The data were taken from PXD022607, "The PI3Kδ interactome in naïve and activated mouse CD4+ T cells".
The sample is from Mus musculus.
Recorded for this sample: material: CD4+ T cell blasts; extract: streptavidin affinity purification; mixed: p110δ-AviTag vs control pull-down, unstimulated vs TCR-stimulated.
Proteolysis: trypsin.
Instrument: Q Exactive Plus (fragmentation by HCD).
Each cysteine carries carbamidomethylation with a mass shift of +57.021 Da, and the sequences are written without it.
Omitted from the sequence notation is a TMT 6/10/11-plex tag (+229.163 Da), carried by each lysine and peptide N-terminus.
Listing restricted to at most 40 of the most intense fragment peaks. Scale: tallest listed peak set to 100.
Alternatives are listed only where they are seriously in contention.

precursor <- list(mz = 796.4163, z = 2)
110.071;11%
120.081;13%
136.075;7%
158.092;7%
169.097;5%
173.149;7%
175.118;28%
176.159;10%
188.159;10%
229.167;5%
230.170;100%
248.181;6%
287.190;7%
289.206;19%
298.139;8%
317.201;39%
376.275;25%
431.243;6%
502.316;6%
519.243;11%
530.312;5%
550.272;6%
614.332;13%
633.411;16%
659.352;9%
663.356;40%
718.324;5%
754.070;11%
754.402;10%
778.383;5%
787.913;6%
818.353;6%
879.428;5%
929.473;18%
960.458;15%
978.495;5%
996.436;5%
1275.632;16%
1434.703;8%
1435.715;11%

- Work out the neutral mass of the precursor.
  Using (m/z − 1.00728) × 2, the mass is 1590.818 Da.

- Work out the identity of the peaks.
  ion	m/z
imm F	120.081
y1-NH3	158.092
internal-PA	169.097
y1	175.118
whole tag	230.170
a1	289.206
internal-PAE	298.139
b1	317.201
y5	550.272
b4	614.332
y6	663.356
y7	778.383
y8	879.428
b7	929.473
y9	978.495
y12	1275.632

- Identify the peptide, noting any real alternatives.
  SPAEVTDIGFGNR (99%)

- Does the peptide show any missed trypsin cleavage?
  Zero missed sites.

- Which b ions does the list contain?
  b1, b4 and b7.